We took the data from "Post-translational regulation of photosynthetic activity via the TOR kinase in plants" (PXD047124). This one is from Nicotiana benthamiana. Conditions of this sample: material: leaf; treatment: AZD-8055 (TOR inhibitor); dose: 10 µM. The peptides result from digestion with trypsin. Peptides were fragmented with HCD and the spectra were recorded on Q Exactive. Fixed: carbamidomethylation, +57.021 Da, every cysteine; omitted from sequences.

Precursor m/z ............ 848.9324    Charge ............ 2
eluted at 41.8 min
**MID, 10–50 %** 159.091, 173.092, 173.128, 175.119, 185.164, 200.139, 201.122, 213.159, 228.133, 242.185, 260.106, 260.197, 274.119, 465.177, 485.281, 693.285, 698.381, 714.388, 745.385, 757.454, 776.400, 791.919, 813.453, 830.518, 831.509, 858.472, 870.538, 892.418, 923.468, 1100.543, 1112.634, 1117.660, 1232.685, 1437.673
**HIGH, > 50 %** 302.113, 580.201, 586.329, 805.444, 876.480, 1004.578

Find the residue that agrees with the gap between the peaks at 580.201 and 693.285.
Gap: 113.084 | Match: leucine or isoleucine (L/I) | Residue mass: 113.084

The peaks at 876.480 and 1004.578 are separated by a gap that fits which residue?
Difference 128.098, in line with lysine (K) (residue mass 128.095).

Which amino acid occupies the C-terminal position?
K, lysine.

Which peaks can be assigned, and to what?
159.091 W immonium
200.139 internal-KA
242.185 y2-H2O
260.197 y2
274.119 a2
302.113 b2
465.177 b3
580.201 b4
693.285 b5
698.381 y12(2+)
805.444 y7
858.472 y8-H2O
876.480 y8
892.418 b7
1004.578 y9
1117.660 y10
1232.685 y11
1437.673 b12

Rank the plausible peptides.
DWYDIKAPSVFDIK - secure, 99%

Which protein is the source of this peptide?
Small ribosomal subunit protein eS1 (cyc07, Q285L8, Nicotiana tabacum), residues 28 to 41; number of other genes with the same peptide: 4.

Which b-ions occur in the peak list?
b2, b3, b4, b5, b7 and b12.

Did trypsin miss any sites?
1, after K6.